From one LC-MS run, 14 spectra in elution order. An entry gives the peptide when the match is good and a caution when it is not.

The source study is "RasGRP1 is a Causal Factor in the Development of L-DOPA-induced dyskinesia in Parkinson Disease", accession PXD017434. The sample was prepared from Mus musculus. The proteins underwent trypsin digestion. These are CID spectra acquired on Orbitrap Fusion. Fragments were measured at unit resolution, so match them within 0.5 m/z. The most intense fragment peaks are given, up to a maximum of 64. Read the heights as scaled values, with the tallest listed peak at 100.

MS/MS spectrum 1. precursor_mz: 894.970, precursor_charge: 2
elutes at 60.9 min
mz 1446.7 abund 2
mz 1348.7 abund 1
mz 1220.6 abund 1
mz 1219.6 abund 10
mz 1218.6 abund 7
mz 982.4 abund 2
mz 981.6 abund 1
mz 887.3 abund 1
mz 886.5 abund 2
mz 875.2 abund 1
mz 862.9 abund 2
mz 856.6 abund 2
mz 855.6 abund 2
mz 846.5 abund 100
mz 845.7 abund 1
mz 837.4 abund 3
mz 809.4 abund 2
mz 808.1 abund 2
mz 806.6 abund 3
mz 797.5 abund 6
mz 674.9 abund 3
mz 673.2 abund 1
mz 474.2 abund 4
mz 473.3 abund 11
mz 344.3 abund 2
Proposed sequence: [TMT6plex]-NPPEAATAPAS[Phospho]PK[TMT6plex] (90%)
Marked peaks: 344.3 = b1; 473.3 = y2; 474.2 = y2 M+1; 809.4 = b6; 1218.6 = b11-H3PO4

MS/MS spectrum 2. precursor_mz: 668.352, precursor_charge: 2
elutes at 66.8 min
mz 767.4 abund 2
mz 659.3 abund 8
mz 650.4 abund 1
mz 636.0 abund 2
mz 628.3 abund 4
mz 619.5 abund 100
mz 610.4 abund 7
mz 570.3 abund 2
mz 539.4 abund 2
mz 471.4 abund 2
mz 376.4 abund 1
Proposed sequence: [TMT6plex]-TAS[Phospho]VEYK[TMT6plex] (70%); [TMT6plex]-T[Phospho]ASVEYK[TMT6plex] (30%)
Localization is not certain.
Marked peaks (top candidate): 376.4 = y1; 471.4 = b3-H3PO4; 539.4 = y2; 570.3 = b4-H3PO4; 619.5 = precursor-H3PO4++; 659.3 = precursor-H2O++

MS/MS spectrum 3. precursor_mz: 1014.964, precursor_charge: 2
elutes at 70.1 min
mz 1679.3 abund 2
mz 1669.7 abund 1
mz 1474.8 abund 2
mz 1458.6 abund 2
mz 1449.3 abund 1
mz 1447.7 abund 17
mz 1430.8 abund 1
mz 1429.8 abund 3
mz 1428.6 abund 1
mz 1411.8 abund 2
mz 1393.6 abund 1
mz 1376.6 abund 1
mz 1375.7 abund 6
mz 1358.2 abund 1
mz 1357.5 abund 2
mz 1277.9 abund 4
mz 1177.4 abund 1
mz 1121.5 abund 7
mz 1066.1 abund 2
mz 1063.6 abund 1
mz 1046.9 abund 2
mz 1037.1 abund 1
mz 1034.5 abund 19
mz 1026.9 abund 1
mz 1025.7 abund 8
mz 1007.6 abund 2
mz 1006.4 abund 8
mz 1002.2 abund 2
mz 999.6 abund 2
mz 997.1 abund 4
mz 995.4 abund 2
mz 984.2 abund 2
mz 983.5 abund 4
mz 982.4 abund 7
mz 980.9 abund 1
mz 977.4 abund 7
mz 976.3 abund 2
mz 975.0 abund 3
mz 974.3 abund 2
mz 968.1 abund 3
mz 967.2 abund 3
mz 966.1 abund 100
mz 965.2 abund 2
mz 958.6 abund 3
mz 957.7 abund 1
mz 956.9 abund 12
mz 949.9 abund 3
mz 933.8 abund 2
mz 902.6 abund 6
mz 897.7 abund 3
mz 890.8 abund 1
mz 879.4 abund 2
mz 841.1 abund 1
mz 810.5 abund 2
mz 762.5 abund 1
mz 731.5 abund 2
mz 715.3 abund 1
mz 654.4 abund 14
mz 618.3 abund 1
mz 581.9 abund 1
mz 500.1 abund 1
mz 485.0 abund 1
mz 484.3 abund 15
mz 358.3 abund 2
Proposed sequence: [TMT6plex]-QGS[Phospho]PTQSPPADTSFGSR (90%)
Marked peaks: 484.3 = b3-H3PO4; 654.4 = y6; 810.5 = b6-H3PO4; 966.1 = precursor-H3PO4++; 977.4 = b7-H2O; 995.4 = b7; 1034.5 = y10; 1121.5 = y11; 1357.5 = b11-H2O; 1375.7 = b11; 1376.6 = b11 M+1; 1429.8 = y14-H2O; 1430.8 = y14-H2O M+1; 1447.7 = y14; 1669.7 = b15-H3PO4

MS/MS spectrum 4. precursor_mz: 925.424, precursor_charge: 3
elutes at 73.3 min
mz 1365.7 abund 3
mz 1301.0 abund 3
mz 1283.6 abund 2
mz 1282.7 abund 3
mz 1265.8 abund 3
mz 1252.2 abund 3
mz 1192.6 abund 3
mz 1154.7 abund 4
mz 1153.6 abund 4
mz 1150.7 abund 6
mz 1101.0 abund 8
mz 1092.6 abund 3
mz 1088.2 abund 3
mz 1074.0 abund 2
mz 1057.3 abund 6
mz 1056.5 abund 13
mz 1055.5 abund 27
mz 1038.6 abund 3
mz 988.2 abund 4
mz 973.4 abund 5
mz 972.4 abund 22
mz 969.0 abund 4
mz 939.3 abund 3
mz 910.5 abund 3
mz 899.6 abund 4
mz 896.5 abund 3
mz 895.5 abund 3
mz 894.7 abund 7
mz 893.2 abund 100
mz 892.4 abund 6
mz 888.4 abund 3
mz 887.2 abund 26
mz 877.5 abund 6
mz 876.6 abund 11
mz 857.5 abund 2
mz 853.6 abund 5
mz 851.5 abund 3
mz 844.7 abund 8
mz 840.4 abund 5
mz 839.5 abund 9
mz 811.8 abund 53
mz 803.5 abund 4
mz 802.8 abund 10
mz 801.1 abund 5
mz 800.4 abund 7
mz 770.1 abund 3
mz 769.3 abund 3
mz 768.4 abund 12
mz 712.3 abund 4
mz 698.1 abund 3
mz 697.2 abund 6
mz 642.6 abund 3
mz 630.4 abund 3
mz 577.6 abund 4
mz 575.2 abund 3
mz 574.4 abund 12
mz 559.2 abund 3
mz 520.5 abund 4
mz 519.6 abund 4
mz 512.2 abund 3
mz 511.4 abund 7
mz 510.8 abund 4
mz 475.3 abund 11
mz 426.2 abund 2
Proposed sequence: [TMT6plex]-AEEAGIGDT[Phospho]PNQEDQAAGHVTQAR (99%)
Marked peaks: 475.3 = y4; 559.2 = b3; 574.4 = y5; 575.2 = y5 M+1; 630.4 = b4; 768.4 = y7; 769.3 = y7 M+1; 800.4 = b6; 811.8 = y15++ or b13++; 839.5 = y8; 840.4 = y8 M+1; 857.5 = b7; 892.4 = y9-H2O; 893.2 = precursor-H3PO4+++; 972.4 = b8; 973.4 = b8 M+1; 1038.6 = y10; 1055.5 = b9-H3PO4; 1056.5 = b9-H3PO4 M+1; 1282.7 = y12; 1283.6 = y12 M+1

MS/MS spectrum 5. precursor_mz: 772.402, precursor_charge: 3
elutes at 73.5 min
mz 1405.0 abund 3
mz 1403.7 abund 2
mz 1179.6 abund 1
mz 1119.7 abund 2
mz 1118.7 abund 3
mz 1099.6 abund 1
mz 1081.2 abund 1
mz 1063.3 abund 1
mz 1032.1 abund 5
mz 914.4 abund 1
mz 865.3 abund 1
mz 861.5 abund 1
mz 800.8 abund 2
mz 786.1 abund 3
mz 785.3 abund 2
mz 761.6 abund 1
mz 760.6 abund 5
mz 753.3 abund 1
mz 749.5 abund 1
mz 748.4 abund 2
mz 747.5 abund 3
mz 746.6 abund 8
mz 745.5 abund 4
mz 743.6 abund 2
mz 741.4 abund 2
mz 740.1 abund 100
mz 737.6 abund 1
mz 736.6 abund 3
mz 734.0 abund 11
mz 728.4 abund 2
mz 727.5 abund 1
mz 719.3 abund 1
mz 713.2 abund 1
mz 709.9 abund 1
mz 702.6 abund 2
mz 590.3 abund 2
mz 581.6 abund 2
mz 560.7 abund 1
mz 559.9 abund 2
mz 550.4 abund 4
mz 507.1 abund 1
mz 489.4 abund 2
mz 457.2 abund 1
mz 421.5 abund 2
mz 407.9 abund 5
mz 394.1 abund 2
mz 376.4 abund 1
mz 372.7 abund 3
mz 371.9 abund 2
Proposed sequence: [TMT6plex]-S[Phospho]K[TMT6plex]SAPTSPC[Carbamidomethyl]DQELK[TMT6plex] (55%); [TMT6plex]-SK[TMT6plex]S[Phospho]APTSPC[Carbamidomethyl]DQELK[TMT6plex] (40%)
Localization is not certain.
Marked peaks (top candidate): 372.7 = b3-H3PO4++; 407.9 = b4-H3PO4++; 550.4 = b7-H3PO4++; 559.9 = y7++; 740.1 = precursor-H3PO4+++; 746.6 = y4; 747.5 = y4 M+1; 1118.7 = y7; 1119.7 = y7 M+1

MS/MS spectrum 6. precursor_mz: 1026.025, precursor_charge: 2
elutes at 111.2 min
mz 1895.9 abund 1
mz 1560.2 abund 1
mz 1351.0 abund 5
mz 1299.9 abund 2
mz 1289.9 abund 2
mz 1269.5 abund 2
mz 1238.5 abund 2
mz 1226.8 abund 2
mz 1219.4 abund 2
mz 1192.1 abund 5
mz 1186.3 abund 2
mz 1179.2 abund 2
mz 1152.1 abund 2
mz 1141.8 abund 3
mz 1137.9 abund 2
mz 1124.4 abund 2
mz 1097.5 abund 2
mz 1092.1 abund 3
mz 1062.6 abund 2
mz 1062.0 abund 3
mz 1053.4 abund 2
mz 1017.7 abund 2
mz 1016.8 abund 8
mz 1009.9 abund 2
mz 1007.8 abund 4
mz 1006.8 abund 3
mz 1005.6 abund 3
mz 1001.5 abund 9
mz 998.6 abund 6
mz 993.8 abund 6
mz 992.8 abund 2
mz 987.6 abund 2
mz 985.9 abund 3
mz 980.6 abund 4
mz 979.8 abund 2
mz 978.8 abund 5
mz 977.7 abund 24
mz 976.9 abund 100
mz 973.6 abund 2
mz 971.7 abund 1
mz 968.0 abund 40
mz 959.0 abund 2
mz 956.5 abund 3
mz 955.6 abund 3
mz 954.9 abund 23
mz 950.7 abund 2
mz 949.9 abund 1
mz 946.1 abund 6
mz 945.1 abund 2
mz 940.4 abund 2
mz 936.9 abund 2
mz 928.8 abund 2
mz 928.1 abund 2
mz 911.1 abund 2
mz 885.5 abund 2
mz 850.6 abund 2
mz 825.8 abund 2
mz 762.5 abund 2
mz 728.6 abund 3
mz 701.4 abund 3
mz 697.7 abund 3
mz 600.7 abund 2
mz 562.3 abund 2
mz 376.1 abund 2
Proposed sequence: [TMT6plex]-TGVIQTS[Phospho]TEQSFSK[TMT6plex] (25%); [TMT6plex]-TGVIQT[Phospho]STEQSFSK[TMT6plex] (20%); [TMT6plex]-TGVIQTST[Phospho]EQSFSK[TMT6plex] (10%); something unlisted (45%)
Localization is not certain.
Marked peaks (top candidate): 697.7 = y4; 728.6 = b5; 825.8 = y5; 954.9 = y6; 976.9 = precursor-H3PO4++; 1016.8 = precursor-H2O++; 1226.8 = b9

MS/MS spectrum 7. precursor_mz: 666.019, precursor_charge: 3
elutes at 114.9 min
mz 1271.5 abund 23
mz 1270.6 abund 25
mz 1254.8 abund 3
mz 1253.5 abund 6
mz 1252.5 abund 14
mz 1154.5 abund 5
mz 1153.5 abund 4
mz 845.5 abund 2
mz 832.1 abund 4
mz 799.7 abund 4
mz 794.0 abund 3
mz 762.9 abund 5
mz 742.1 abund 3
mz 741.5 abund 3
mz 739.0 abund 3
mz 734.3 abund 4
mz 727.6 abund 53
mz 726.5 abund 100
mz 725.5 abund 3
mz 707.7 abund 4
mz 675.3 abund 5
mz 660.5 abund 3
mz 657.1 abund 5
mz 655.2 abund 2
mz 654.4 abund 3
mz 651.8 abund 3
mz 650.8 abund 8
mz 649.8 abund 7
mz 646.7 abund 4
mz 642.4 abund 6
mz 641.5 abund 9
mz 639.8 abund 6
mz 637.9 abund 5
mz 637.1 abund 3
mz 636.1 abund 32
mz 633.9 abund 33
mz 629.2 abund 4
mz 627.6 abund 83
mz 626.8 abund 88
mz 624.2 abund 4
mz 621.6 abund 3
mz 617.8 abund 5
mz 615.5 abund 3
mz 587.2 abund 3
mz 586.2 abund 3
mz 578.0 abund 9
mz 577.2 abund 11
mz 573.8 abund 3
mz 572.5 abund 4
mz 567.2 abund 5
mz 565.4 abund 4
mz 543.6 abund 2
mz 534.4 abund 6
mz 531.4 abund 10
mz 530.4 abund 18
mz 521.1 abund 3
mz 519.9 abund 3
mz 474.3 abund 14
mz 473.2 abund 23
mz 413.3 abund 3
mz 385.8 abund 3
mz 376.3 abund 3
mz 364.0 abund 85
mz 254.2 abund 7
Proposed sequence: [TMT6plex]-SAAESIS[Phospho]ESVPVGPK[TMT6plex] (70%); [TMT6plex]-SAAES[Phospho]ISESVPVGPK[TMT6plex] (20%)
Localization is not certain.
Marked peaks (top candidate): 364.0 = y5++; 376.3 = y1; 473.2 = y2; 530.4 = y3; 577.2 = b9-H2O++; 626.8 = b10-H2O++; 636.1 = b10++; 726.5 = y5; 727.6 = y5 M+1; 1153.5 = b9-H2O; 1252.5 = b10-H2O; 1253.5 = b10-H2O M+1; 1270.6 = b10; 1271.5 = b10 M+1

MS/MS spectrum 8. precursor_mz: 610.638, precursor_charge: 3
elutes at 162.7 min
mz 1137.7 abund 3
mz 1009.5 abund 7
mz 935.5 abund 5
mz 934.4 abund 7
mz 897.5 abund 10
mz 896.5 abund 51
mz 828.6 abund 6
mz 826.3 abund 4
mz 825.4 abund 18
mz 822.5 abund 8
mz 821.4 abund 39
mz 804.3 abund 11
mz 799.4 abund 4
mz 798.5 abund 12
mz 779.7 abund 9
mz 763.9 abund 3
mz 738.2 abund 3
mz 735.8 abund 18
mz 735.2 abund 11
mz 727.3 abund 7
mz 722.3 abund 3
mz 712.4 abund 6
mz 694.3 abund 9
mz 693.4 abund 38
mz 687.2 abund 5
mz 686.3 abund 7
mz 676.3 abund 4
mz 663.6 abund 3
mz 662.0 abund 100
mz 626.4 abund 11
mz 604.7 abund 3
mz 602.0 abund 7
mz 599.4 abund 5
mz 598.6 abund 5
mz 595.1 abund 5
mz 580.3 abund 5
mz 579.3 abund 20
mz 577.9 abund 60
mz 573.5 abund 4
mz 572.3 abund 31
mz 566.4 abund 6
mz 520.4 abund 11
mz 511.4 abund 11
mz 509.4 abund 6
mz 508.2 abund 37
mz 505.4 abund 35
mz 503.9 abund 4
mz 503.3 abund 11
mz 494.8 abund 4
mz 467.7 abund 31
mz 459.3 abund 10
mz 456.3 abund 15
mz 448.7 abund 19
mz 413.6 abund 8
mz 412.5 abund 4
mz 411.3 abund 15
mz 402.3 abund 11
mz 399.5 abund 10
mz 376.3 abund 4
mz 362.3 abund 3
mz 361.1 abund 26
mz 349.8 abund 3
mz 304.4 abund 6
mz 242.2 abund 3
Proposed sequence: [TMT6plex]-TVS[Phospho]DLALQNAFGER (60%); [TMT6plex]-T[Phospho]VSDLALQNAFGER (40%)
Localization is not certain.
Marked peaks (top candidate): 361.1 = y3; 362.3 = y3 M+1; 402.3 = a2; 411.3 = y7++; 448.7 = b6++; 456.3 = b7-H3PO4++; 467.7 = y8++; 503.3 = y9++; 505.4 = b7++; 508.2 = y4; 520.4 = b8-H3PO4++; 577.9 = precursor-H3PO4+++; 579.3 = y5; 580.3 = y5 M+1; 626.4 = b9++; 662.0 = b10++; 676.3 = y6-NH3; 693.4 = y6; 712.4 = b4; 735.8 = b11++; 763.9 = b12++; 779.7 = b13-H3PO4++; 798.5 = b6-H3PO4; 799.4 = b6-H3PO4 M+1; 821.4 = y7; 822.5 = y7 M+1; 825.4 = b5; 826.3 = b5 M+1; 828.6 = b13++; 896.5 = b6; 897.5 = b6 M+1; 934.4 = y8; 935.5 = y8 M+1; 1009.5 = b7; 1137.7 = b8

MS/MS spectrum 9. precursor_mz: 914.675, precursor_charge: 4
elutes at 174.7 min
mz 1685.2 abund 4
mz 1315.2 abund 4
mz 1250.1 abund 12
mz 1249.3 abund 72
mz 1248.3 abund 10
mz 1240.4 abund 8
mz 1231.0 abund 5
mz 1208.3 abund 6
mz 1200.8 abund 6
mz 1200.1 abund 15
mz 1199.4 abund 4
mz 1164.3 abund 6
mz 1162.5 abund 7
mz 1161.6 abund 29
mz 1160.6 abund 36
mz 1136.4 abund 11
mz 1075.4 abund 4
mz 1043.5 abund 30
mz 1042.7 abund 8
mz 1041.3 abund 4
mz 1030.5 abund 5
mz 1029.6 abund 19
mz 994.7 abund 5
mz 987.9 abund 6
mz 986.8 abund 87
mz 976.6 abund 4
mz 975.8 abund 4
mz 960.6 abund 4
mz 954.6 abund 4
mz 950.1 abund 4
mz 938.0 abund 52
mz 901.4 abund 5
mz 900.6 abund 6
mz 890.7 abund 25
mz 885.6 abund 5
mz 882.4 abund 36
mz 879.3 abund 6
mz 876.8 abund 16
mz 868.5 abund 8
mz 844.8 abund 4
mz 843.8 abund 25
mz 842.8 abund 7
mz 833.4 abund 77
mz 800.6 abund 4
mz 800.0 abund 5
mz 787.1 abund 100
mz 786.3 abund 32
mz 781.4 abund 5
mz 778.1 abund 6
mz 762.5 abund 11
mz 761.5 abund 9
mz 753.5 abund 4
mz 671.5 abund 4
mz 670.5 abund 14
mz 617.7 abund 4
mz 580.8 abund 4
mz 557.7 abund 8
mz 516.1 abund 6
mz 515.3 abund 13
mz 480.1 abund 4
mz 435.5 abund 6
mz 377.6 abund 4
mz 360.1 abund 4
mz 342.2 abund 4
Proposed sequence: [TMT6plex]-VDIITEEMPENALPS[Phospho]DEDDK[TMT6plex]DPNDPYR (98%)
Marked peaks: 435.5 = y3; 515.3 = b7++; 557.7 = b3; 670.5 = b4; 671.5 = b4 M+1; 753.5 = b5-H2O; 761.5 = y6; 876.8 = y20+++ or y7; 900.6 = b6; 938.0 = y13++; 986.8 = y14++; 1029.6 = b7 or y16-H3PO4++; 1160.6 = b8; 1161.6 = b8 M+1; 1200.1 = y18++; 1685.2 = b13

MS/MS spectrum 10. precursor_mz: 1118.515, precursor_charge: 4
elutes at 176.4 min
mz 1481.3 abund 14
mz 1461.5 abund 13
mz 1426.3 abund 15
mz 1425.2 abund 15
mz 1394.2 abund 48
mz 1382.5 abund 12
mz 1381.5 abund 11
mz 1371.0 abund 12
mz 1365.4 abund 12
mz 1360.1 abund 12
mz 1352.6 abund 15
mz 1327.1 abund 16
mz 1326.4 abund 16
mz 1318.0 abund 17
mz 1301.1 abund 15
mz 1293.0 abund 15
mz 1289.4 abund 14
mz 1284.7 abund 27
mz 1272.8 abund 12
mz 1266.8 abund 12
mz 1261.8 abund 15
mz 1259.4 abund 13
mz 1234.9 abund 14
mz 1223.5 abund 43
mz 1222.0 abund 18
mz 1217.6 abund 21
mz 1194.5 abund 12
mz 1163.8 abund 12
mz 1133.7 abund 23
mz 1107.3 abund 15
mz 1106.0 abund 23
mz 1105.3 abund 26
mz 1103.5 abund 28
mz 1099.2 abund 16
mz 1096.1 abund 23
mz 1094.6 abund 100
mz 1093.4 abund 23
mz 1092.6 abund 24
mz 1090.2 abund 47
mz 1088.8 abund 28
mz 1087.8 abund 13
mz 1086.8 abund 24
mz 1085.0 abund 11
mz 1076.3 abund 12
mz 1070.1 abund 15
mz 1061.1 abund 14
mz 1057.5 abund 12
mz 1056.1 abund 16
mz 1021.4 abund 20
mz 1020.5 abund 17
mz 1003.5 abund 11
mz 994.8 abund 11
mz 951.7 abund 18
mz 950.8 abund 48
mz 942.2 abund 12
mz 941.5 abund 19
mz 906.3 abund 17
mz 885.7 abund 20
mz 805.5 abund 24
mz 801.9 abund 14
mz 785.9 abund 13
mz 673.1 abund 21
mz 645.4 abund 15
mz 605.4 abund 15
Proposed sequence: [TMT6plex]-K[TMT6plex]SMSEDAGPQESNPS[Phospho]ADDFTSESTSDVLNTSLETVTR (15%); [TMT6plex]-K[TMT6plex]SMSEDAGPQES[Phospho]NPSADDFTSESTSDVLNTSLETVTR (15%); [TMT6plex]-K[TMT6plex]SMSEDAGPQESNPSADDFTSESTS[Phospho]DVLNTSLETVTR (10%); [TMT6plex]-K[TMT6plex]SMSEDAGPQESNPSADDFTS[Phospho]ESTSDVLNTSLETVTR (10%); something unlisted (50%)
Localization is not certain.
Marked peaks (top candidate): 605.4 = y5; 805.5 = y7 or b3; 906.3 = y8; 1003.5 = b5-H2O or y9-NH3; 1020.5 = y9; 1021.4 = b5; 1133.7 = y10; 1194.5 = y22++; 1217.6 = b19-H3PO4++; 1266.8 = b19++; 1425.2 = b22++

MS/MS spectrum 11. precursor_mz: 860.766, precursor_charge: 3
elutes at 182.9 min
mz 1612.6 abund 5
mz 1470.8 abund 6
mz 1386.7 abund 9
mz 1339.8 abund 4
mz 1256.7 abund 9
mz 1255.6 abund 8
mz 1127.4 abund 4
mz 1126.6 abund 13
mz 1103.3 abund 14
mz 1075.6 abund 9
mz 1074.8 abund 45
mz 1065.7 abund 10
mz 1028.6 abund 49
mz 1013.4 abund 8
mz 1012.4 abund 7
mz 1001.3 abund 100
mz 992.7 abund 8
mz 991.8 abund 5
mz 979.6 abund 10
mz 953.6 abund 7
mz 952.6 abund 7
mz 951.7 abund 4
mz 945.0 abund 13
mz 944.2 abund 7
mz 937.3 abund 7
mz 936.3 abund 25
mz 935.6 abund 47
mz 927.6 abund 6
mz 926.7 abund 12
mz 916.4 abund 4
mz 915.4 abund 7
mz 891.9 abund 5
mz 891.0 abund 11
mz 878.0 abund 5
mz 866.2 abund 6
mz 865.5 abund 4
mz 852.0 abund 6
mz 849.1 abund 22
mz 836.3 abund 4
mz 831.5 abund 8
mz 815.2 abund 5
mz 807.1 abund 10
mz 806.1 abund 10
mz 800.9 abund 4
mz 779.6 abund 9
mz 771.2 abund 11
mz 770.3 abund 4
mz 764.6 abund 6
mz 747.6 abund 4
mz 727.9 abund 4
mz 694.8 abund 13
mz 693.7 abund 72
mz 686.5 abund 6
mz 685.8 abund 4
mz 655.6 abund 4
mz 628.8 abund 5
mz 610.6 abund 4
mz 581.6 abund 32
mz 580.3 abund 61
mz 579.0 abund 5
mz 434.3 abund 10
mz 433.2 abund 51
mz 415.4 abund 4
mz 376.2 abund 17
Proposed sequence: [TMT6plex]-ATLS[Phospho]DSEIETNSATSAIFGK[TMT6plex] (55%); [TMT6plex]-AT[Phospho]LSDSEIETNSATSAIFGK[TMT6plex] (25%); [TMT6plex]-ATLSDS[Phospho]EIETNSATSAIFGK[TMT6plex] (20%)
Localization is not certain.
Marked peaks (top candidate): 376.2 = y1; 433.2 = y2; 434.3 = y2 M+1; 580.3 = y3; 693.7 = y4; 694.8 = y4 M+1; 727.9 = y12++; 764.6 = y5; 779.6 = b12++; 806.1 = b13-H2O++; 849.1 = y14++; 865.5 = b14++; 915.4 = b7-H3PO4; 916.4 = b7-H3PO4 M+1; 935.6 = b16-H2O++; 952.6 = y7; 1001.3 = b17++; 1013.4 = b7; 1028.6 = b8-H3PO4; 1065.7 = b18-H2O++; 1074.8 = b18++; 1103.3 = b19++; 1126.6 = b8; 1127.4 = b8 M+1; 1255.6 = b9

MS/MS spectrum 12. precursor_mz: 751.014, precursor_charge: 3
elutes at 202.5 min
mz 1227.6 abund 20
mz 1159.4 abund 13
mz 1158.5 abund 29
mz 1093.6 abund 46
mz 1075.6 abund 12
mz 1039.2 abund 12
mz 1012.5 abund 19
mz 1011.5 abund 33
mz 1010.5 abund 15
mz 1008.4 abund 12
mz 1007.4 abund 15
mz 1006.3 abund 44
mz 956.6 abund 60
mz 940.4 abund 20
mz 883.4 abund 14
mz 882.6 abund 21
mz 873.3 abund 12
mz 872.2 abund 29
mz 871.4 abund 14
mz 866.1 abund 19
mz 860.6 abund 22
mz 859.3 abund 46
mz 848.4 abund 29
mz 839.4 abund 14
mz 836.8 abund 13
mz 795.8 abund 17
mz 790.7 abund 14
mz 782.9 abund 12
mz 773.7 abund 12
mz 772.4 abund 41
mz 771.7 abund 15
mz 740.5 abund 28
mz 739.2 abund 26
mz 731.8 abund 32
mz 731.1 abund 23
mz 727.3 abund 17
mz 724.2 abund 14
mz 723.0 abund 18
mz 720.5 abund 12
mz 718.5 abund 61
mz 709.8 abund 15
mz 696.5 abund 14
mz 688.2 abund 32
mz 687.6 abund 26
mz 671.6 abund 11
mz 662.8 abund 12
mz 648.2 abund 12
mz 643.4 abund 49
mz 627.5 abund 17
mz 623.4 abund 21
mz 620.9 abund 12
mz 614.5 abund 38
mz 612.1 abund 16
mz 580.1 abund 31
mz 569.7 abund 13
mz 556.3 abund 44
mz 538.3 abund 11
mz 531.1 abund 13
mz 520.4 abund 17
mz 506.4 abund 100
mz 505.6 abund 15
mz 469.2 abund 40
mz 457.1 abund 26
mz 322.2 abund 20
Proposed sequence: [TMT6plex]-SQS[Phospho]LTNAFSFSESSFFR (55%); [TMT6plex]-S[Phospho]QSLTNAFSFSESSFFR (30%); [TMT6plex]-SQSLT[Phospho]NAFSFSESSFFR (15%)
Localization is not certain.
Marked peaks (top candidate): 322.2 = y2; 469.2 = y3; 506.4 = b7++; 531.1 = b8-H3PO4++; 538.3 = y4-H2O or y9-H2O++; 556.3 = y4; 580.1 = b8++; 614.5 = b9-H2O++; 620.9 = y10++; 623.4 = b9++; 643.4 = y5; 718.5 = precursor-H3PO4+++; 740.5 = b11++; 772.4 = y6; 848.4 = b13++; 859.3 = y7; 940.4 = b6; 956.6 = b15-H2O++; 1006.3 = y8; 1007.4 = y8 M+1; 1011.5 = b7; 1012.5 = b7 M+1; 1039.2 = b16++; 1093.6 = y9; 1158.5 = b8; 1159.4 = b8 M+1; 1227.6 = b9-H2O

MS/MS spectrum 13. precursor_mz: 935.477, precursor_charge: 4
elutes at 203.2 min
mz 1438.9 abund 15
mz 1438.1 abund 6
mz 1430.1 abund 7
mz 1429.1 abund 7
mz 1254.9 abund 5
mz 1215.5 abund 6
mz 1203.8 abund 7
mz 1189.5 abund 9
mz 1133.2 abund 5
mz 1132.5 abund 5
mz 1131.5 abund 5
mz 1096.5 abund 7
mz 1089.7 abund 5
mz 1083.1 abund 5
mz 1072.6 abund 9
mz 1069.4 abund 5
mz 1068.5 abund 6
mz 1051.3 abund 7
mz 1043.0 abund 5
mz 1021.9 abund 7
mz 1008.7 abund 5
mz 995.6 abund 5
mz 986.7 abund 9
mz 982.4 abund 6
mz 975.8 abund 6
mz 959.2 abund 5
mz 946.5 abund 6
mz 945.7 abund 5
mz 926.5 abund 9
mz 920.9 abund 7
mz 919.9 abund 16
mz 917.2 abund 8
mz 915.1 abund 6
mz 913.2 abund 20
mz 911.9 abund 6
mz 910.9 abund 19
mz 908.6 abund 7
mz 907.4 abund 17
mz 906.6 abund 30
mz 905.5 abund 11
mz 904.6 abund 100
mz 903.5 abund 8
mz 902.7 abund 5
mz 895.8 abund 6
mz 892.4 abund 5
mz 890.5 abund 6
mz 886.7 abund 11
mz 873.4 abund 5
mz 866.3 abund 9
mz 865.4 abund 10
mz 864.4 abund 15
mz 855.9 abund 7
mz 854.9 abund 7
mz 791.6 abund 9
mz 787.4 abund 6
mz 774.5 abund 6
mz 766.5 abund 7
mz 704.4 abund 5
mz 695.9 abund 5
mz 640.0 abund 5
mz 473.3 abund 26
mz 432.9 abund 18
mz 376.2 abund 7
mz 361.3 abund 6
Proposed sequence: [TMT6plex]-GLDFEIPPPS[Phospho]PPLNLHELSGPAEGTPLT[Phospho]PK[TMT6plex] (75%); [TMT6plex]-GLDFEIPPPSPPLNLHELS[Phospho]GPAEGTPLT[Phospho]PK[TMT6plex] (10%); something unlisted (15%)
Localization is not certain.
Marked peaks (top candidate): 376.2 = y1; 432.9 = y5++; 473.3 = y2; 640.0 = y11-H3PO4++; 766.5 = y5-H3PO4; 791.6 = b5; 864.4 = y5; 865.4 = y5 M+1; 904.6 = b6; 905.5 = b6 M+1; 910.9 = precursor-H3PO4++++; 913.2 = y15-H2O++ or y24-H3PO4+++; 986.7 = y17-H3PO4++; 1089.7 = b18-H3PO4++; 1133.2 = b19-H3PO4++; 1189.5 = y20++

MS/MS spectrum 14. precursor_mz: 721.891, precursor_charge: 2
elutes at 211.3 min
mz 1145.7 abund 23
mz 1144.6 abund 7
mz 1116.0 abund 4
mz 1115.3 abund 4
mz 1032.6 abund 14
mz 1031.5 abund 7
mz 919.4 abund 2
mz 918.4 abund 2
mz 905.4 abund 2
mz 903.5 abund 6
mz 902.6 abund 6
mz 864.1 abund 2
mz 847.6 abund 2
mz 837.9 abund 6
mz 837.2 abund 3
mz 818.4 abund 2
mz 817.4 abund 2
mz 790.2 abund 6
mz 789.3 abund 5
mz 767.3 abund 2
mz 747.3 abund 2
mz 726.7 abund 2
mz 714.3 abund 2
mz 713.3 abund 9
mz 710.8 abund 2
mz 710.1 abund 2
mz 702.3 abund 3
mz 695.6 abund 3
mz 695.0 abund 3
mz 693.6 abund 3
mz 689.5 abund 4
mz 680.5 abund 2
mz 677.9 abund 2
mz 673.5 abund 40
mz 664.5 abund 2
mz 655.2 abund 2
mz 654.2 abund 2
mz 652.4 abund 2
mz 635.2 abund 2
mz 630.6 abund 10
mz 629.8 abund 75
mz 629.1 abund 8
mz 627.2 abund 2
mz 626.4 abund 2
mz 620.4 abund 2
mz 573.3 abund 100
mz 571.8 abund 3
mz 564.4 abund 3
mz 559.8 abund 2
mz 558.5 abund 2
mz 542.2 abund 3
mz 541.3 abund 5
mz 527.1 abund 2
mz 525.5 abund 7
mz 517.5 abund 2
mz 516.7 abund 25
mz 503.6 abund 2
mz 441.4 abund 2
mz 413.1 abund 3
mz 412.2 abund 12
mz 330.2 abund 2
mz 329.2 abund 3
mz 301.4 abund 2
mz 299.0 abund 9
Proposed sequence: [TMT6plex]-VPVTYLELLS[Phospho] (90%)
Marked peaks: 299.0 = y2; 329.2 = b1; 412.2 = y3; 413.1 = y3 M+1; 525.5 = b3; 541.3 = y4; 789.3 = b5; 902.6 = b6; 918.4 = y7; 1031.5 = b7; 1144.6 = b8